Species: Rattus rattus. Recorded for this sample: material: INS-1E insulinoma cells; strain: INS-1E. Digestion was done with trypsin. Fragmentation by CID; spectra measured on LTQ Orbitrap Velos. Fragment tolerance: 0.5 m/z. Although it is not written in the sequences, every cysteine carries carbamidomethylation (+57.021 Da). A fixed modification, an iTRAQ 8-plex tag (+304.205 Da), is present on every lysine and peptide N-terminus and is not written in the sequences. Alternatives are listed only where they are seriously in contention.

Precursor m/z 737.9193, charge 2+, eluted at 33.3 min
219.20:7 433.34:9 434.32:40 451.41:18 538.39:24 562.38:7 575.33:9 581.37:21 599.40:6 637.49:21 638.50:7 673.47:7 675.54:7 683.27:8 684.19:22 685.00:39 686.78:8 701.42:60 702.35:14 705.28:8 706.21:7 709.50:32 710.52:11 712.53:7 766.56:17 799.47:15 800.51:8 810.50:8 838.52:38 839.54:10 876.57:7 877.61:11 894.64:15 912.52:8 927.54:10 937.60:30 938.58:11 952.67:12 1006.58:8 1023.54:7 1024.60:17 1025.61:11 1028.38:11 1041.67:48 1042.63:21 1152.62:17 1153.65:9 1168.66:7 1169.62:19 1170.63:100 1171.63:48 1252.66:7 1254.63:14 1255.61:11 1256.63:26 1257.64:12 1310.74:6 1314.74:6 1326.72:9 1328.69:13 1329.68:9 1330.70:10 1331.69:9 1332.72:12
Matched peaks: y1 = 451.41, y2 = 538.39, y3 = 637.49, y4 = 766.56, y5 = 894.64, y6 = 1041.67, b1 = 434.32, b2 = 581.37, b3 = 709.50, b4 = 838.52, b5 = 937.60, b6 = 1024.60, y1-18 = 433.34, y5-18 = 876.57, y5-17 = 877.61, y6-18 = 1023.54, b6-18 = 1006.58, a4 = 810.50, y3 isotope = 638.50, b3 isotope = 710.52, b4 isotope = 839.54, b5 isotope = 938.58, b6 isotope = 1025.61, y6 isotope = 1042.63
Matches:
#1 EFQEVSK 99%
Modifications: only the fixed ones
Elemental formula: C52[13C]14H107N15[15N]2O20
Mass error: -3.3 ppm
Cleavages seen: 6 of 6
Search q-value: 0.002
Stretches of unproven order: none